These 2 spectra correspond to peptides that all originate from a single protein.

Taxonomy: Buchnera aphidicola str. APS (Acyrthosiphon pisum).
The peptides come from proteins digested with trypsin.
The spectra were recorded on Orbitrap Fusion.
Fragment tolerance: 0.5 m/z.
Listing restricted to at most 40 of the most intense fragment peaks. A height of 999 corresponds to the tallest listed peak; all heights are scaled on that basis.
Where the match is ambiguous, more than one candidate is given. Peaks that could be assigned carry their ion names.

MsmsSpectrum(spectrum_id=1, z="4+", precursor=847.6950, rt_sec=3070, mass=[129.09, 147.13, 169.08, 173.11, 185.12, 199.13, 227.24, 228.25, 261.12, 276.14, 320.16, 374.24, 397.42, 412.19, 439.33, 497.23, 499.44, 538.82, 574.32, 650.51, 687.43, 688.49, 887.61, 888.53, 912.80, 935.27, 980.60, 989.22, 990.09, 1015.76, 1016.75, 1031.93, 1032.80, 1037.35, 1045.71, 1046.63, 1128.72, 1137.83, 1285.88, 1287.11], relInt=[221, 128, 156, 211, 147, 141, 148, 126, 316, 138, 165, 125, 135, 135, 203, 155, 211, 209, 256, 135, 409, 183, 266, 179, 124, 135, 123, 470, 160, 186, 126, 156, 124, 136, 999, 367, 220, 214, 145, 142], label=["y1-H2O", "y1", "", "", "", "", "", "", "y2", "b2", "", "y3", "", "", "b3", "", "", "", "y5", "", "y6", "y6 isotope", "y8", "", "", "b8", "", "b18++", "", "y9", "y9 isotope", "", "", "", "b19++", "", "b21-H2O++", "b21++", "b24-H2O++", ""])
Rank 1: FKYPNEVGPGAYDIHSSNIPSVQSIISLLNK
How sure: 99%
Not ruled out: none in contention

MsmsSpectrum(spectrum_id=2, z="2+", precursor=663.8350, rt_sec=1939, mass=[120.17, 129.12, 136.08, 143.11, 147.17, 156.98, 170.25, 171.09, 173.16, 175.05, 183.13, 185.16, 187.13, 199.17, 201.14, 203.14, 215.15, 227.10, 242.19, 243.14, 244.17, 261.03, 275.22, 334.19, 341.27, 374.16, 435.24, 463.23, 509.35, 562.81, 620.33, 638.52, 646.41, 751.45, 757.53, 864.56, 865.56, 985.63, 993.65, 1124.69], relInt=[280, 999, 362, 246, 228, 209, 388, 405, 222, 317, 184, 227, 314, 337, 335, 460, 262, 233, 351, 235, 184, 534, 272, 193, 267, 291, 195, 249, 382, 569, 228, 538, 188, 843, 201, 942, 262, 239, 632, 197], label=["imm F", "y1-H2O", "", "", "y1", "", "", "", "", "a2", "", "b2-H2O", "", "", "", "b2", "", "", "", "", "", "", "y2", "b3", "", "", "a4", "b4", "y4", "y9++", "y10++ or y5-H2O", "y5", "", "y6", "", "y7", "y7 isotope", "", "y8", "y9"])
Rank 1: SDMELLESFKK
How sure: 99%
Not ruled out: none in contention

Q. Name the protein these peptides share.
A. 5-methyltetrahydropteroyltriglutamate--homocysteine methyltransferase (metE, P57142).

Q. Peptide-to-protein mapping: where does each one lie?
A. SDMELLESFKK (667-677), FKYPNEVGPGAYDIHSSNIPSVQSIISLLNK (678-708).

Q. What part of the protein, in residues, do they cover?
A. A total of 42 of 758 residues (6%).